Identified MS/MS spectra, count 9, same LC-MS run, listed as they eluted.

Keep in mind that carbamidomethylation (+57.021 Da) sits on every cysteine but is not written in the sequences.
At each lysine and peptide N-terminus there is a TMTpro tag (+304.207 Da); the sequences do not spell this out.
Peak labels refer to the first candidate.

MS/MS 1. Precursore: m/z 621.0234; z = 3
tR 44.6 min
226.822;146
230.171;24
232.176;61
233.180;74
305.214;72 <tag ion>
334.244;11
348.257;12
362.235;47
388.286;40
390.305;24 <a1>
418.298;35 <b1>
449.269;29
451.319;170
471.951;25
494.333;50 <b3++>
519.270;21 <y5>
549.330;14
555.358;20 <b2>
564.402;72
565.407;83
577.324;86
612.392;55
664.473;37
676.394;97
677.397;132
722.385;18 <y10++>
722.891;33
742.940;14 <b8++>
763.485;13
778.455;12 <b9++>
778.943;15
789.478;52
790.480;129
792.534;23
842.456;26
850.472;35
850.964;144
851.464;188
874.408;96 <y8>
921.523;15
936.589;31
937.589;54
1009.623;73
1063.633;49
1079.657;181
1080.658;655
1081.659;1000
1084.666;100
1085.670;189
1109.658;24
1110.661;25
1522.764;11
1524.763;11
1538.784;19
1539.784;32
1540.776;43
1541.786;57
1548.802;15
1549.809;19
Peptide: LHKPEEAAAMR - 0.90
Matched intensity: 7%

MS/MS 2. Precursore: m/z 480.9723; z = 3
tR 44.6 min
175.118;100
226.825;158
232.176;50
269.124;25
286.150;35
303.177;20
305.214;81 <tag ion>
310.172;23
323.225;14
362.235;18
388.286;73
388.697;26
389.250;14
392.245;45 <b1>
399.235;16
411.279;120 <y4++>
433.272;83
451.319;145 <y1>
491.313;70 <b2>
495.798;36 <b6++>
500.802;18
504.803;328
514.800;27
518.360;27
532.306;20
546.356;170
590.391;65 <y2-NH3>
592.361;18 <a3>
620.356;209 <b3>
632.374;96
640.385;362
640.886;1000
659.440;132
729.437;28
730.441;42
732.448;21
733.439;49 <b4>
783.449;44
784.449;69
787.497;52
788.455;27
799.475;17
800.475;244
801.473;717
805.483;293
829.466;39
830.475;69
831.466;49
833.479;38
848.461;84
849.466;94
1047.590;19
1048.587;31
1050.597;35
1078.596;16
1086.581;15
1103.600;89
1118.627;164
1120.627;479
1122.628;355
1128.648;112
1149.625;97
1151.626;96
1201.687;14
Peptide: SVELTRK - 0.90
Matched intensity: 12%

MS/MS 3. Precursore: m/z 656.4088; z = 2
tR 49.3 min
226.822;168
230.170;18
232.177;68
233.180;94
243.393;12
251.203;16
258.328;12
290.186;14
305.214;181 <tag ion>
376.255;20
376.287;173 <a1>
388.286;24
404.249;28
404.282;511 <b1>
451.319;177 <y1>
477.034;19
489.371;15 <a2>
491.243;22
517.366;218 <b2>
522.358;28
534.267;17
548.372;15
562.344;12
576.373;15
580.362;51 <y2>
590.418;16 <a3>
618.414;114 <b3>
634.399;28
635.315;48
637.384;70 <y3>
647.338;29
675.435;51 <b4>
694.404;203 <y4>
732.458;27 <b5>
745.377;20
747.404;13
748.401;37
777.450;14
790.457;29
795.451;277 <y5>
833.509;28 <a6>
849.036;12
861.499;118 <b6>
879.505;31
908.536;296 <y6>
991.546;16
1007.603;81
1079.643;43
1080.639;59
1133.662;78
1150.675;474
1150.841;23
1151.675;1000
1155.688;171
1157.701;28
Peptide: VITGGEK - 0.99
Matched intensity: 47%

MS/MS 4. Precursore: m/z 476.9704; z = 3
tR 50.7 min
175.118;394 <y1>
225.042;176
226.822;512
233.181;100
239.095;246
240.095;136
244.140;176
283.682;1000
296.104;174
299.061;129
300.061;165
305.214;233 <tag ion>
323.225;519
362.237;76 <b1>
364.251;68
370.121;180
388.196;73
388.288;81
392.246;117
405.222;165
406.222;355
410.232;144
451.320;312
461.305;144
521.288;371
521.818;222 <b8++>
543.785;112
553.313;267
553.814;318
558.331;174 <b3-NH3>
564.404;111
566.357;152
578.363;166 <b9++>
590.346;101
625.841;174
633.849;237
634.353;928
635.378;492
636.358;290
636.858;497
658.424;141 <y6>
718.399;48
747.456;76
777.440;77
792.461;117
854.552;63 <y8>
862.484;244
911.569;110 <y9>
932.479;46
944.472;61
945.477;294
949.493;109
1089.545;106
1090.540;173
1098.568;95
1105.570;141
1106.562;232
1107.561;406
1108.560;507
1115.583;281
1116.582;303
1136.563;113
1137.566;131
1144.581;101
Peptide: GRGPVATVLVR - 0.90
Matched intensity: 11%

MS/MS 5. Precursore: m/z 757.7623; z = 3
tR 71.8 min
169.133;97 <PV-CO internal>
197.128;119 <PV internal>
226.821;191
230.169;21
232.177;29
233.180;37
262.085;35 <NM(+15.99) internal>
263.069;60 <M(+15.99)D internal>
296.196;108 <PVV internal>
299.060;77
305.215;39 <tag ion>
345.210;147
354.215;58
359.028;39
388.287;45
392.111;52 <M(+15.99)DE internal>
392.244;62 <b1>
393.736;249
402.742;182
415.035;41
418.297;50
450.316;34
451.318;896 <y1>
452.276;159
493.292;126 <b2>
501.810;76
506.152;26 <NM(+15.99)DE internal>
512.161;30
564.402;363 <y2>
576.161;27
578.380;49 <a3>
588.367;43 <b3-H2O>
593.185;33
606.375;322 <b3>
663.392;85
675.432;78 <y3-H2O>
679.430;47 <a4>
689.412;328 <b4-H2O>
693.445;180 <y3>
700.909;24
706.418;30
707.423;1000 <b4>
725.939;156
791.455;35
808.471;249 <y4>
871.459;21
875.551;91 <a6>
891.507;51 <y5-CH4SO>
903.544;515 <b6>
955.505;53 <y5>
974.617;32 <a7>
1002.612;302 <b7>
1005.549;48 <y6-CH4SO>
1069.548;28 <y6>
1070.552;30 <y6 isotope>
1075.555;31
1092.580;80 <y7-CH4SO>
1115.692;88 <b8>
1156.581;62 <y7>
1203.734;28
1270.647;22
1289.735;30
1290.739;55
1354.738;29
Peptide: STLTPVVISNM(+15.99)DEIK - 0.99
Matched intensity: 73%

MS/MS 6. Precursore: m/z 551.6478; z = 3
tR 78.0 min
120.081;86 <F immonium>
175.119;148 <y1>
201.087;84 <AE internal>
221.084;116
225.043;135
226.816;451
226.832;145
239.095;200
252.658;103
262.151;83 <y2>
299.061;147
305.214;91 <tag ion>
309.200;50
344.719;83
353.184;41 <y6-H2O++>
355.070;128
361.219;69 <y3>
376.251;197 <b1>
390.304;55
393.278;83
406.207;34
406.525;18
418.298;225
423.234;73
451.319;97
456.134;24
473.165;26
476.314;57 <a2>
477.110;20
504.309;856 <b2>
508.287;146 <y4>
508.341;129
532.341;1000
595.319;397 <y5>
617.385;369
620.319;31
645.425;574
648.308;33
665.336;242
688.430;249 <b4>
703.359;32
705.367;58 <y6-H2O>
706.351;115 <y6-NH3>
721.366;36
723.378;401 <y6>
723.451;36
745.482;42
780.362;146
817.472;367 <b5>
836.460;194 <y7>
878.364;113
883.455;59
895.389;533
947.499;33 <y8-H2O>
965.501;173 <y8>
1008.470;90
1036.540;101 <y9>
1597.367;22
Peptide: AQIAELQSFVSR - 0.99
Matched intensity: 41%
Probable co-eluting peptide: INLLDDNQFTR [z=3] - 423.234 y3, 532.341 b2, 645.425 b3, 665.336 y5, 780.362 y6, 895.389 y7, 1008.470 y8

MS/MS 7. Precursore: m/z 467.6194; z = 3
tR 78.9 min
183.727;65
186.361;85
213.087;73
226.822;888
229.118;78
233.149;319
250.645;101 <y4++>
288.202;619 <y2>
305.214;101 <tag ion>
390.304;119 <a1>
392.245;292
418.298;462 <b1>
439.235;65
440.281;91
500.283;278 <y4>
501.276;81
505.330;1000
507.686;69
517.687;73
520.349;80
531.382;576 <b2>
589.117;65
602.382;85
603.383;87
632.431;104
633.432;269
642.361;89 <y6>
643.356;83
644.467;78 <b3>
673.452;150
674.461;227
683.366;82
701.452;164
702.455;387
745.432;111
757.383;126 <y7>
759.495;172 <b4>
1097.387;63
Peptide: LILDAAPDLR - 0.99
Matched intensity: 35%

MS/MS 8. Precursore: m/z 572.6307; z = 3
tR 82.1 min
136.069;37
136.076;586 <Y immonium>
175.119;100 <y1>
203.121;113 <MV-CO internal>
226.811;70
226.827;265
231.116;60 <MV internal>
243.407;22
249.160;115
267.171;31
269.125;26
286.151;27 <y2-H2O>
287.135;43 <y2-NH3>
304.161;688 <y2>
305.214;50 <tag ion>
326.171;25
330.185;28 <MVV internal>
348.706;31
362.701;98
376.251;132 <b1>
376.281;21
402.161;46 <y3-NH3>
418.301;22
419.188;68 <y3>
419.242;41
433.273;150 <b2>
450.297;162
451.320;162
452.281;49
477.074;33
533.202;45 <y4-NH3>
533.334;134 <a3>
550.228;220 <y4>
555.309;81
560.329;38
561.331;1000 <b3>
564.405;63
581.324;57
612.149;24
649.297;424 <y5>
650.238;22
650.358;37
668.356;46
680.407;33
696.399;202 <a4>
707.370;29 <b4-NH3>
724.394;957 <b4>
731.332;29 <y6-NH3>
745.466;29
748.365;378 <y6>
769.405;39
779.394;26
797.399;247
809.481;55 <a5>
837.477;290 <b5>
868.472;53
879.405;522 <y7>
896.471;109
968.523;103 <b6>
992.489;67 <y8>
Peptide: AGQYLMVVMDER - 0.99
Matched intensity: 76%

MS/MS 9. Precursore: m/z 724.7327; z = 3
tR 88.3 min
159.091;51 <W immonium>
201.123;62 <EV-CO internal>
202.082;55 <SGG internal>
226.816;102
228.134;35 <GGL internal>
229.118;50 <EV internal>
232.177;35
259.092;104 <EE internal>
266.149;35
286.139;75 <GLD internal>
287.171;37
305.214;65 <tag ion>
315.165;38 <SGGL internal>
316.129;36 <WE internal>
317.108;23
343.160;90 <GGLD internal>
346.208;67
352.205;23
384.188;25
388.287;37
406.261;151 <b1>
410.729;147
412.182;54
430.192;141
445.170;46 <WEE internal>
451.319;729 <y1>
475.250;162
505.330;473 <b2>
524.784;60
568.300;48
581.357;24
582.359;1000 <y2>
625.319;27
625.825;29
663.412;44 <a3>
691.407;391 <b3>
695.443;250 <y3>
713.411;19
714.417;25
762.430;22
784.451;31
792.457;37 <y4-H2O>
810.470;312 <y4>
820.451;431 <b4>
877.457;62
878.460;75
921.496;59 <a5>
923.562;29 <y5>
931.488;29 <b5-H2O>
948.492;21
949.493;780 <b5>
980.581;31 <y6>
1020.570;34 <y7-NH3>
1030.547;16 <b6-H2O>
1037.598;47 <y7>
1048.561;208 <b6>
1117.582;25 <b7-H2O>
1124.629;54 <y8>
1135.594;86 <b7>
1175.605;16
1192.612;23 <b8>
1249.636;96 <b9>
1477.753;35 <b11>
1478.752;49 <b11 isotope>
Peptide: TVWEEVSGGLDIMK - 0.99
Matched intensity: 82%
Probable co-eluting peptide: DATGIDPVSLIAFDK [z=3] - 713.411 y3, 762.430 b5, 784.451 y4, 877.457 b6

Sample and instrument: Protease for the digest: trypsin. Spectra were acquired on Orbitrap Fusion Lumos.